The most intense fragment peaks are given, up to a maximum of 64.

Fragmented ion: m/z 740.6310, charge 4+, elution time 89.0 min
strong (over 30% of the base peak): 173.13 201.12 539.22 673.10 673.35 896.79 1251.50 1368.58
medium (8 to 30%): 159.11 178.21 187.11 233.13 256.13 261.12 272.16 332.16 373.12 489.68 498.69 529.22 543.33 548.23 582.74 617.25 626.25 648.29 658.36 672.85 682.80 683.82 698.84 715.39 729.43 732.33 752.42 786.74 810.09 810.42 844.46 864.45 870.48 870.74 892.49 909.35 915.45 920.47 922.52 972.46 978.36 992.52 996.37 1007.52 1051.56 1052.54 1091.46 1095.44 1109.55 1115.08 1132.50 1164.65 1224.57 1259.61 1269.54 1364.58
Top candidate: SLAPYAQDAQEKLN[Deamidated]HQLEGLAFQMKK
ID confidence: more likely than not
Runners-up: SLAPYAQDAQ[Deamidated]EKLNHQLEGLAFQMKK [less likely]
Peak annotations under the best match: 173.13 -> a2, 201.12 -> b2, 272.16 -> b3, 332.16 -> int(APY), 672.85 -> y23++++, 673.10 -> y23++++ isotope, 673.35 -> y23++++ 2nd isotope, 715.39 -> y12++, 752.42 -> y6, 810.09 -> y21+++, 810.42 -> y21+++ isotope, 864.45 -> y22+++, 896.79 -> y23+++, 920.47 -> y24+++, 922.52 -> y8, 1051.56 -> y9, 1115.08 -> y19++, 1164.65 -> y10

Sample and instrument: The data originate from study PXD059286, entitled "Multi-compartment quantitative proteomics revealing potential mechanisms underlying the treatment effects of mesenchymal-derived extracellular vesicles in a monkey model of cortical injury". Taxon: Macaca mulatta. Sample details: material: depleted plasma; health: cortical injury of primary motor cortex; time: 14 days after injury (before second infusion). Enzyme: trypsin. MS instrument: Orbitrap Fusion Lumos | fragmentation: HCD.